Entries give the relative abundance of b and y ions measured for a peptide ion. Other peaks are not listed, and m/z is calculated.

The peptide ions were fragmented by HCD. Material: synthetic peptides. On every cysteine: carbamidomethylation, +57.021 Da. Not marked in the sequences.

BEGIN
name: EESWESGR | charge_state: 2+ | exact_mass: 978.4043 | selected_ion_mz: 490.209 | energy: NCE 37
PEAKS
175.119 , 17.4 [y1+]
232.140 , 13.3 [y2+]
259.092 , 9.1 [b2+]
317.651 , 1.4 [y5++]
319.172 , 80.1 [y3+]
346.124 , 1.3 [b3+]
448.215 , 100.0 [y4+]
634.294 , 26.9 [y5+]
721.326 , 52.5 [y6+]
850.369 , 4.2 [y7+]
END

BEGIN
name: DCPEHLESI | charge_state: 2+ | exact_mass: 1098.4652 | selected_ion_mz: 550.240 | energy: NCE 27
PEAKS
110.071 , 2.9 [H immonium]
132.102 , 19.0 [y1+]
219.134 , 36.2 [y2+]
276.065 , 55.1 [b2+]
348.177 , 1.8 [y3+]
412.711 , 9.2 [y7++]
441.177 , 3.1 [b7++]
484.693 , 3.5 [b8++]
492.726 , 4.1 [y8++]
598.320 , 8.0 [y5+]
639.219 , 4.4 [b5+]
752.303 , 6.1 [b6+]
824.415 , 100.0 [y7+]
881.346 , 25.0 [b7+]
968.378 , 13.2 [b8+]
END

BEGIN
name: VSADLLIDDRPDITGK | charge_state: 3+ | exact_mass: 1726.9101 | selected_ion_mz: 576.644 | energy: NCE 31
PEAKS
147.113 , 12.3 [y1+]
187.108 , 32.2 [b2+]
204.134 , 13.5 [y2+]
258.145 , 1.4 [b3+]
305.182 , 13.6 [y3+]
373.172 , 6.3 [b4+]
393.727 , 2.1 [y7++]
418.266 , 11.7 [y4+]
451.241 , 20.8 [y8++]
486.256 , 2.2 [b5+]
508.754 , 7.0 [y9++]
565.296 , 29.6 [y10++]
599.340 , 1.9 [b6+]
621.838 , 48.0 [y11++]
630.346 , 5.8 [y6+]
678.380 , 35.2 [y12++]
735.894 , 41.2 [y13++]
771.412 , 77.2 [y14++]
786.447 , 9.3 [y7+]
814.928 , 100.0 [y15++]
901.474 , 7.2 [y8+]
942.478 , 4.2 [b9+]
1016.501 , 18.2 [y9+]
1129.585 , 20.6 [y10+]
1242.669 , 7.1 [y11+]
END

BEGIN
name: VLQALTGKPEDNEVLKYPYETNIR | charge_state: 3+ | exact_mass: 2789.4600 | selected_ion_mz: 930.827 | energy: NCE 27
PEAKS
175.119 , 3.3 [y1+]
213.160 , 8.3 [b2+]
341.218 , 20.8 [b3+]
402.246 , 1.2 [y3+]
412.255 , 23.4 [b4+]
446.730 , 3.6 [y7++]
503.294 , 7.7 [y4+]
525.340 , 11.3 [b5+]
528.261 , 8.0 [y8++]
592.309 , 6.9 [y9++]
626.387 , 7.3 [b6+]
632.336 , 1.5 [y5+]
633.838 , 1.2 [b12++]
648.851 , 5.3 [y10++]
683.409 , 3.3 [b7+]
698.359 , 16.9 [b13++]
747.894 , 4.3 [b14++]
795.400 , 3.0 [y6+]
811.504 , 3.9 [b8+]
819.928 , 6.7 [y13++]
868.483 , 2.4 [b16++]
877.441 , 2.2 [y14++]
892.452 , 100.0 [y7+]
950.015 , 18.4 [b17++]
990.489 , 34.9 [y16++]
1054.537 , 6.5 [y17++]
1055.516 , 55.0 [y8+]
1083.047 , 23.5 [y18++]
1133.571 , 30.0 [y19++]
1144.594 , 1.1 [b20++]
1152.626 , 4.5 [b11+]
1183.611 , 18.7 [y9+]
1190.113 , 13.6 [y20++]
1225.632 , 13.5 [y21++]
1289.661 , 5.7 [y22++]
1296.695 , 12.7 [y10+]
1346.203 , 0.9 [y23++]
1395.711 , 9.1 [b13+]
1494.780 , 8.8 [b14+]
1607.864 , 8.8 [b15+]
1638.849 , 1.9 [y13+]
1753.875 , 0.9 [y14+]
END

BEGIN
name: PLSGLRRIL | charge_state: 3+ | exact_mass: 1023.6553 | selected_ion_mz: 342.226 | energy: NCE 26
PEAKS
132.102 , 6.7 [y1+]
211.144 , 3.3 [b2+]
401.287 , 1.6 [y3+]
407.767 , 73.2 [y7++]
464.309 , 100.0 [y8++]
END

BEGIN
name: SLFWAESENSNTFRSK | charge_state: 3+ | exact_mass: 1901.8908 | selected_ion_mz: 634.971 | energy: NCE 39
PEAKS
147.113 , 16.3 [y1+]
201.123 , 100.0 [b2+]
234.145 , 14.2 [y2+]
319.685 , 2.1 [y5++]
348.192 , 12.4 [b3+]
390.246 , 22.5 [y3+]
420.222 , 2.5 [y7++]
477.244 , 8.1 [y8++]
537.314 , 33.2 [y4+]
541.765 , 3.0 [y9++]
585.281 , 17.2 [y10++]
605.308 , 2.1 [b5+]
638.362 , 37.0 [y5+]
649.802 , 10.3 [y11++]
685.321 , 15.7 [y12++]
752.405 , 36.2 [y6+]
778.360 , 6.3 [y13++]
839.437 , 55.3 [y7+]
953.480 , 65.9 [y8+]
1082.522 , 27.5 [y9+]
1169.555 , 63.2 [y10+]
1298.597 , 36.0 [y11+]
1369.634 , 42.1 [y12+]
END

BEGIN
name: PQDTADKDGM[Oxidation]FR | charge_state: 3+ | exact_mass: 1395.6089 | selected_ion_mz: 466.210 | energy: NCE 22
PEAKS
175.119 , 1.5 [y1+]
226.119 , 37.0 [b2+]
321.139 , 4.4 [y5++]
322.187 , 2.4 [y2+]
341.146 , 15.6 [b3+]
378.680 , 3.0 [b7++]
385.187 , 24.0 [y6++]
436.193 , 28.1 [b8++]
442.193 , 5.1 [b4+]
442.700 , 7.5 [y7++]
464.704 , 1.2 [b9++]
478.219 , 5.0 [y8++]
513.230 , 6.7 [b5+]
526.244 , 19.1 [y4+]
528.743 , 27.6 [y9++]
538.222 , 1.6 [b10++]
586.256 , 100.0 [y10++]
611.756 , 1.1 [b11++]
628.257 , 25.1 [b6+]
641.271 , 43.9 [y5+]
650.285 , 59.3 [y11++]
756.352 , 3.6 [b7+]
769.366 , 2.8 [y6+]
884.393 , 1.6 [y7+]
END